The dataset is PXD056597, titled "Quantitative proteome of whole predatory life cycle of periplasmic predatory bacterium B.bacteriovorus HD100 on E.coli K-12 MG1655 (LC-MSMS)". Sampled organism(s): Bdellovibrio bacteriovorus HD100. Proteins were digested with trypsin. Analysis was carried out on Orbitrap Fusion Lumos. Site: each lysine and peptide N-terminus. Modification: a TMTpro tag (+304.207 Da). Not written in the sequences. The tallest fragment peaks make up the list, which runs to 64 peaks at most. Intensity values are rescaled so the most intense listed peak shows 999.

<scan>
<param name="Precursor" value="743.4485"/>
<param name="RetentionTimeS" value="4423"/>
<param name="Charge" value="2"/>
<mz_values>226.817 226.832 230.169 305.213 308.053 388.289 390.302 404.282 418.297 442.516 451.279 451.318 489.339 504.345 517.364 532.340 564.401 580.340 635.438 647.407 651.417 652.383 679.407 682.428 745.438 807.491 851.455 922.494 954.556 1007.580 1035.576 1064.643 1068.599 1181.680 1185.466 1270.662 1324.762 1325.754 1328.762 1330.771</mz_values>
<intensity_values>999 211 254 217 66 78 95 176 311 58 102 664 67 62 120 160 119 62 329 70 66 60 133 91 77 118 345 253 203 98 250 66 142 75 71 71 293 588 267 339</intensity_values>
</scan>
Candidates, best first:
#1 LNFGDAIK | tentative, 60%
#2 INFGDAIK | speculative, 35%
These differ only by I and L, which have the same mass.
Measured neutral mass: 1484.882 Da
Fragment annotation (first sequence): intact tag at 305.213; a1 at 390.302; b1 at 418.297; y1 at 451.318; a2 at 504.345; b2 at 532.340; y2 at 564.401; y3 at 635.438; a3 at 651.417; b3 at 679.407; y5 at 807.491; b5 at 851.455; b6 at 922.494; y6 at 954.556; a7 at 1007.580; b7 at 1035.576; y7 at 1068.599